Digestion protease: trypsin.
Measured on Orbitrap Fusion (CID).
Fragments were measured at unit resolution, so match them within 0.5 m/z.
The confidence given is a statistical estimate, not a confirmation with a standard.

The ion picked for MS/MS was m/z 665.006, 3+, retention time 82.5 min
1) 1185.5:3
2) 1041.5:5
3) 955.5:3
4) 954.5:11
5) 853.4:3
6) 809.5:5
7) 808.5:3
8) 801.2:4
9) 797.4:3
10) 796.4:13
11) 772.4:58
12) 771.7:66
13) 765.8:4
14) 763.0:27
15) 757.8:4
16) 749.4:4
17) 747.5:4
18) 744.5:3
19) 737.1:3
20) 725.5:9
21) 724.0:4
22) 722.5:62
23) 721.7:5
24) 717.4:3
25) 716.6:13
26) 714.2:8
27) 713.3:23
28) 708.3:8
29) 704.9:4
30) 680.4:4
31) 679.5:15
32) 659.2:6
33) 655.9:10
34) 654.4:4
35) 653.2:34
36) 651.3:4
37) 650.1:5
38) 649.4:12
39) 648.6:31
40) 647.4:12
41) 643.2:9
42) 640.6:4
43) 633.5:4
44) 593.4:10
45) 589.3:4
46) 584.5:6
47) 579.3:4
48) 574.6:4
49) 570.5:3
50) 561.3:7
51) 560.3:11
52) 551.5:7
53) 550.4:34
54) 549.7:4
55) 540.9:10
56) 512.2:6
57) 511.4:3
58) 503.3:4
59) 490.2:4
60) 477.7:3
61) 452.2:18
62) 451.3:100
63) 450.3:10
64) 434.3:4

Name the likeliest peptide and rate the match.
[+304.2071]-EC[+57.0215]MAGTSGSEEVK[+304.2071]
Probability correct: 0.99

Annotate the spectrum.
451.3 = y1, 452.2 = y1 13C, 540.9 = b8-H2O²⁺, 550.4 = y2, 551.5 = y2 13C, 593.4 = b9²⁺, 679.5 = y3, 680.4 = y3 13C, 713.3 = b11-H2O²⁺, 722.5 = b11²⁺, 763.0 = b12-H2O²⁺, 771.7 = b12²⁺, 796.4 = b4, 797.4 = b4 13C, 808.5 = y4, 853.4 = b5, 954.5 = b6, 955.5 = b6 13C, 1041.5 = b7, 1185.5 = b9

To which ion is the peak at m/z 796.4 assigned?
The ion b4 gives the peak at m/z 796.4; it corresponds to the first 4 residues (ECMA), charge 1+.

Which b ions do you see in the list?
b4, b5, b6, b7, b9, b11 and b12.

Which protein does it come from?
Kinectin (KTN1, Q86UP2), residues 1104 to 1116.

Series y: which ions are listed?
y1, y2, y3 and y4.